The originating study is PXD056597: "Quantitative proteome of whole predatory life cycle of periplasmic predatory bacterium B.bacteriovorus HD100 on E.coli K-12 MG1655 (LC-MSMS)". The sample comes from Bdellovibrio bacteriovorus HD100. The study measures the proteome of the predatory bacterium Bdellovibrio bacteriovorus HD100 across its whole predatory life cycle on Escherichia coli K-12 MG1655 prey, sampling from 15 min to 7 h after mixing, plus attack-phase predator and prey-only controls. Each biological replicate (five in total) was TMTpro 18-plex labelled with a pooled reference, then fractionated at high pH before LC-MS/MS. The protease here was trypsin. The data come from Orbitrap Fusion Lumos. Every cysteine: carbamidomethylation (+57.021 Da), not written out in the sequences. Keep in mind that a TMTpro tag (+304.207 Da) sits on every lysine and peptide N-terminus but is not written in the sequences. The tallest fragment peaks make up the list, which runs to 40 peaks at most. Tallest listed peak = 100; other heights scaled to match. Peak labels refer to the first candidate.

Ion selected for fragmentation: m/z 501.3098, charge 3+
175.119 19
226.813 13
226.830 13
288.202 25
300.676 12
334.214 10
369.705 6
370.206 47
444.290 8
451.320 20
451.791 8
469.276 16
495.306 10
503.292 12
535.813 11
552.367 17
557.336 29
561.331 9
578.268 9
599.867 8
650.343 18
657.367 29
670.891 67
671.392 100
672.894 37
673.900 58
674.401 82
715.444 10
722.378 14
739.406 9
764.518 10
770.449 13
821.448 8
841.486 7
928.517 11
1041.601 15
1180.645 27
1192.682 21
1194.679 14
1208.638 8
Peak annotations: y1 175.119; y6²⁺ 300.676; b6²⁺ 451.791; prec-H2O³⁺ 495.306; y5 503.292; b9²⁺ 557.336; y7 657.367; b4-NH3 715.444; y8 770.449; y9 841.486; y10 928.517; y11 1041.601
Proposed peptides:
#1 RLSALGPGGLTR [tentative, 50%]
#2 RISALGPGGLTR [tentative, 50%]
Leucine and isoleucine cannot be told apart here.